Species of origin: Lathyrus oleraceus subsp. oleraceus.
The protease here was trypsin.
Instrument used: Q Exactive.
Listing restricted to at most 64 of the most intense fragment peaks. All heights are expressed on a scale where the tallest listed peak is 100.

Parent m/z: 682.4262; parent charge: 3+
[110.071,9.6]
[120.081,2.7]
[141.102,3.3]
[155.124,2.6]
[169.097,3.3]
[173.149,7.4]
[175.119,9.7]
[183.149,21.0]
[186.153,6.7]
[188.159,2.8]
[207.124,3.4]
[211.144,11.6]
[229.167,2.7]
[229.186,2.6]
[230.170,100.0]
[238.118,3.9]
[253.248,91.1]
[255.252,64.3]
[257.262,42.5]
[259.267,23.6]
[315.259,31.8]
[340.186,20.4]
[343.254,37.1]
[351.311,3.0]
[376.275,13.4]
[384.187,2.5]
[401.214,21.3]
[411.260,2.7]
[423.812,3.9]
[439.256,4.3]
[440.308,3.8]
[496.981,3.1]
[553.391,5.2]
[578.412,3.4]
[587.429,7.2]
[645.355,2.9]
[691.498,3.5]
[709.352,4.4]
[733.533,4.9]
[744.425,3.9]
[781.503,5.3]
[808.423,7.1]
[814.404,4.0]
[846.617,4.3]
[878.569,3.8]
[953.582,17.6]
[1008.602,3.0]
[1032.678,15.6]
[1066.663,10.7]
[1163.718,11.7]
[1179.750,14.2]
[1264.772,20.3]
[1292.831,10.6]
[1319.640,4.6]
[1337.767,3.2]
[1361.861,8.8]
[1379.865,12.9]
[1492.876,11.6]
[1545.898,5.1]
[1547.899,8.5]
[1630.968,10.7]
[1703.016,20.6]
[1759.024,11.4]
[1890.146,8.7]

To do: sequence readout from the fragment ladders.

The precursor, m/z 682.4262 with charge state 3+, has neutral mass 2044.257 Da.

y series (read from the C-terminus; start 19.018, water plus a proton):
y1 376.275: +357.257 = K(+229.16)
y2 733.533: +357.258 = K(+229.16)
y3 846.617: +113.084 = L/I
y? 1032.678: +186.061 = a gap that may be W, or A + D, or E + G (this step gives no order)
y? 1163.718: +131.040 = M
y? 1264.772: +101.054 = T
y? 1492.876: +228.104 = a gap that may be D + L/I, or E + V, or M + P, or N + N (this step gives no order)
y? 1703.016: +210.140 = a gap that may be L/I + P (this step gives no order)
From the final y ion to the whole peptide (MH+): 342.25 = L/I with the terminal +229.16

Beginning at a proton (1.007), read the b ions from the N-terminus:
b1 343.254: +342.247 = L/I with the terminal +229.16
b2 440.308: +97.054 = P
b3 553.391: +113.083 = L/I
b5 781.503: +228.112 = a gap that may be D + L/I, or E + V, or M + P (this step gives no order)

Result: [+229.1629]-LPL{228.112}TM{186.061}LK[+229.1629]K[+229.1629], incomplete where a mass is shown. Any L could be I.

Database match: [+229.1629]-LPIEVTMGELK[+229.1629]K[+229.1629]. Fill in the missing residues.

The gap of 228.112 is EV, calculated 228.111.
The gap of 186.061 is GE, calculated 186.064.
The peptide's calculated mass is 2044.257 Da.

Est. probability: 99%
Ion assignments: y1 376.28, y2 733.53, y3 846.62, y3^2+ 423.81, y5 1032.68, y6 1163.72, y7 1264.77, y9 1492.88, y11 1703.02, b1 343.25, b2 440.31, b3 553.39, b5 781.50, a1 315.26, int. PIE 340.19, int. PIEV 439.26, cleaved tag 230.17
Probable co-eluting peptide: [+229.1629]-K[+229.1629]PGPDIILSHNQLSGPIPASLGQIDPER/5 at m/z 682.39, with y1 175.12, y3 401.21, y7 814.40, b5 953.58, b6 1066.66, b7 1179.75, b8 1292.83, b9 1379.87, b11 1630.97, b12 1759.02